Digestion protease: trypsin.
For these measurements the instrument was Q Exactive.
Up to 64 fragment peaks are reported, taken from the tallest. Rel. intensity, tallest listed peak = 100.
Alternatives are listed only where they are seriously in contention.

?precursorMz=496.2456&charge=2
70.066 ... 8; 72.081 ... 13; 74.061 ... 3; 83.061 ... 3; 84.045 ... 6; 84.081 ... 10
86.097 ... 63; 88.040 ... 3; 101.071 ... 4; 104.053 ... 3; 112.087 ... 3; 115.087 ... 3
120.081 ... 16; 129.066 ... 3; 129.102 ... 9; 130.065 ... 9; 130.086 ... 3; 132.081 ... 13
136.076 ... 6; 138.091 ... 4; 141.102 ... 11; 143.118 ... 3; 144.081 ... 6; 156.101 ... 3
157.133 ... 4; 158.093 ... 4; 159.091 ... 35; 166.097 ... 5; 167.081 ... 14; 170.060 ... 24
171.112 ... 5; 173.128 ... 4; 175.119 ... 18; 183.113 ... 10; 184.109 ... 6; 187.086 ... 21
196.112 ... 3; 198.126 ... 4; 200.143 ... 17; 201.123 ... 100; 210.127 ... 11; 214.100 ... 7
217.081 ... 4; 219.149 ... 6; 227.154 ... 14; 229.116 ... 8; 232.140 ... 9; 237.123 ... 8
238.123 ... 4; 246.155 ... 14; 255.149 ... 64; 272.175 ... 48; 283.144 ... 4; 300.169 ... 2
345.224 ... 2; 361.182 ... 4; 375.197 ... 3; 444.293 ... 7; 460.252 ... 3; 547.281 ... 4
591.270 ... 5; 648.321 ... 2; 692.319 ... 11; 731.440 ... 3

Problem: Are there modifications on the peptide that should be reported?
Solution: The answer is no.

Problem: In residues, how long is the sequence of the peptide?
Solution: 8 amino acid residues.

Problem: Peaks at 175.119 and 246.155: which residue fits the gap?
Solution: Gap of 71.036 observed, consistent with residue mass 71.037 for alanine (A).

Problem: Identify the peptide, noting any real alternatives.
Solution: WITSEEAR - 0.99

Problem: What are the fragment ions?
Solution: 74.061 [immonium T], 84.045 [immonium E-H2O], 86.097 [immonium L/I], 112.087 [immonium R-NH3], 158.093 [y1-NH3], 159.091 [immonium W], 175.119 [y1], 246.155 [y2], 272.175 [a2], 300.169 [b2], 375.197 [y3], 591.270 [y5], 692.319 [y6]